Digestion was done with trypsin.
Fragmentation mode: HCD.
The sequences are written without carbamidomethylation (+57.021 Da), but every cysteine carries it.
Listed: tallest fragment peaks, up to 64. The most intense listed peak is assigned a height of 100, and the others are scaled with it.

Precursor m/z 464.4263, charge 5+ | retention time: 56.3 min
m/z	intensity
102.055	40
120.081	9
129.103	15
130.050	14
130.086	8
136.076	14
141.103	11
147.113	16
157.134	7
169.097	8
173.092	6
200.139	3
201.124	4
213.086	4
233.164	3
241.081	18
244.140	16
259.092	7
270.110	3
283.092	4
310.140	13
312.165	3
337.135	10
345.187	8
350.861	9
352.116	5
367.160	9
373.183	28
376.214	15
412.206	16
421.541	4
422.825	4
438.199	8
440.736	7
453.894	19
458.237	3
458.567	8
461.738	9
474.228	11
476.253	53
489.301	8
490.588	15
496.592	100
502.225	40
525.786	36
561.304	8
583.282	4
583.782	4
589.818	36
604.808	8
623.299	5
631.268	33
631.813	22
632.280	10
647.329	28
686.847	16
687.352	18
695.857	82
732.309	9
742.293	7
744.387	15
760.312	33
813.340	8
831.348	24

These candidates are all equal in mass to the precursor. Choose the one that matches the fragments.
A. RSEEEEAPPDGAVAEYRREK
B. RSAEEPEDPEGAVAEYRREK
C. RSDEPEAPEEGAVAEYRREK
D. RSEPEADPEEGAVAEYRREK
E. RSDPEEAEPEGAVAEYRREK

Option A.

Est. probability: 99%
Peak assignments: {"102.055": "E immonium", "129.103": "y1-H2O+", "130.086": "y1-NH3+", "136.076": "Y immonium", "141.103": "int(AP-CO)", "147.113": "y1+", "169.097": "int(AP)", "213.086": "int(PD)", "241.081": "int(EE-H2O)", "244.140": "b2+", "259.092": "int(EE)", "270.110": "int(PDG)", "310.140": "int(PPD)", "345.187": "a3+", "350.861": "y8+++", "367.160": "int(PPDG)", "373.183": "b3+", "376.214": "y5++", "438.199": "int(PPDGA)", "440.736": "y6++", "474.228": "a4+", "476.253": "y7++", "496.592": "y13+++", "502.225": "b4+", "525.786": "y8++", "561.304": "y9++", "589.818": "y10++", "631.268": "b5+", "647.329": "y11++", "686.847": "y12-H2O++", "687.352": "y12-H2O++ iso1", "695.857": "y12++", "742.293": "b6-H2O+", "744.387": "y13++", "760.312": "b6+", "813.340": "b7-H2O+", "831.348": "b7+"}